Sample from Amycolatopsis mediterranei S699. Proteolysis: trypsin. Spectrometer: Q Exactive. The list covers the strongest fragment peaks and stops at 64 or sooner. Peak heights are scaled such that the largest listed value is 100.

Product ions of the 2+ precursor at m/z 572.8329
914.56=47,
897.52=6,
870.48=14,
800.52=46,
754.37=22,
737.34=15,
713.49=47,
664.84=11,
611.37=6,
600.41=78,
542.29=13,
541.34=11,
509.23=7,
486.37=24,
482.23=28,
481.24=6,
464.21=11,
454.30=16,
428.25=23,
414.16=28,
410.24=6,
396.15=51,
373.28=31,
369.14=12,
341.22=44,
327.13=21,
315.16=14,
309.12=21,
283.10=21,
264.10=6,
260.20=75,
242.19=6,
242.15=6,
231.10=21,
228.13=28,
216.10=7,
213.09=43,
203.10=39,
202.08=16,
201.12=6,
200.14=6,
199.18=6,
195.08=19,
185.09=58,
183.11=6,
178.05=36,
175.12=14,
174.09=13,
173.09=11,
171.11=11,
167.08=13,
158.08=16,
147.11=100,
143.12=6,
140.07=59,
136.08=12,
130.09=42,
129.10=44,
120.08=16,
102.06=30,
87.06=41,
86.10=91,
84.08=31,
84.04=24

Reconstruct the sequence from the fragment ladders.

The precursor has m/z 572.8329 and charge 2+, which gives a neutral mass of 1143.651 Da.

Take water plus a proton (19.018) as the start and read the y series from the C-terminus:
y1 147.11: +128.09 = K
y2 260.20: +113.09 = L/I
y3 373.28: +113.08 = L/I
y4 486.37: +113.09 = L/I
y5 600.41: +114.04 = N
y6 713.49: +113.08 = L/I
y7 800.52: +87.03 = S
y8 914.56: +114.04 = N
Spacing between the final y ion and MH+: 230.10 = a gap (could be E + T, or M + V, in either order)

That gives (230.10 Da)NSLNLLLK; these steps do not settle the rest. L is written for L/I.

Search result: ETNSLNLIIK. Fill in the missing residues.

ET weighs 230.090, for the gap of 230.10.
Total: 1143.650 Da calculated, 1143.651 Da from the precursor.

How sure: 99%
Explained peaks: y1 = 147.11 | immonium L/I = 86.10 | y5 = 600.41 | y2 = 260.20 | y6 = 713.49 | y8 = 914.56 | y7 = 800.52 | y1-H2O = 129.10 | int. LNL = 341.22 | b2-H2O = 213.09 | y1-NH3 = 130.09 | immonium N = 87.06 | a2 = 203.10 | y3 = 373.28 | immonium K-NH3 = 84.08 | a1 = 102.06 | int. LN = 228.13 | b4-H2O = 414.16 | y4 = 486.37 | immonium E-H2O = 84.04 | int. SLNL = 428.25 | b7-H2O = 754.37 | b2 = 231.10 | b3-H2O = 327.13 | int. LNLI = 454.30 | int. NS = 202.08 | int. NSL = 315.16 | int. NS-CO = 174.09 | int. TN = 216.10 | int. SL-H2O = 183.11 | int. LN-CO = 200.14 | int. SL = 201.12 | y2-H2O = 242.19